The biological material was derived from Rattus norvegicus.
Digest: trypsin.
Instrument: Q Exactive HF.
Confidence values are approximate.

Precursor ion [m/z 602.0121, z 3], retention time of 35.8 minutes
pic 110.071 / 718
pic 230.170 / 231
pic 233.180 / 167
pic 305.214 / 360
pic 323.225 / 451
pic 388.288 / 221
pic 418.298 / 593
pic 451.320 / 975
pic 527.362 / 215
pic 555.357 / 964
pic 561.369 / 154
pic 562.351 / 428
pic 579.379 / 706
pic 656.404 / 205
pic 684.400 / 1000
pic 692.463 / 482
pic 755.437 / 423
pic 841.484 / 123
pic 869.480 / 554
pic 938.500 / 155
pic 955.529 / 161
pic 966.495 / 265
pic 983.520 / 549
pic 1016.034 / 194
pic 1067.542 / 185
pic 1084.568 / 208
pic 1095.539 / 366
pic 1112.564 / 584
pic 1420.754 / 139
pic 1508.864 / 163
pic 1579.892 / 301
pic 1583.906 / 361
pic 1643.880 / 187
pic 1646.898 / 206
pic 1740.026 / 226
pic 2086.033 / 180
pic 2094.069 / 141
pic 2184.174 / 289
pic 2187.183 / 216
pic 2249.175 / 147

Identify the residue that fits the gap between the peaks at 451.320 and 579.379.
Peak-to-peak difference 128.059; matches glutamine (Q), residue mass 128.059.

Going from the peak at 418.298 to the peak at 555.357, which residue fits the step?
The gap comes to 137.059. The residue that fits is histidine (H), residue mass 137.059.

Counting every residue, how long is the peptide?
10 residues long.

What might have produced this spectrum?
[TMTpro]-LHEANNELQK[TMTpro]
Confidence: 99%
Other contenders: none found

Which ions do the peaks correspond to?
| m/z | ion |
|---|---|
| 451.320 | y1 |
| 579.379 | y2 |
| 692.463 | y3 |
| 418.298 | b1 |
| 555.357 | b2 |
| 684.400 | b3 |
| 755.437 | b4 |
| 869.480 | b5 |
| 983.520 | b6 |
| 1112.564 | b7 |
| 561.369 | y2-18 |
| 562.351 | y2-17 |
| 966.495 | b6-17 |
| 1095.539 | b7-17 |
| 527.362 | a2 |
| 656.404 | a3 |
| 841.484 | a5 |
| 955.529 | a6 |
| 1084.568 | a7 |
| 110.071 | immonium H |
| 305.214 | cleaved tag |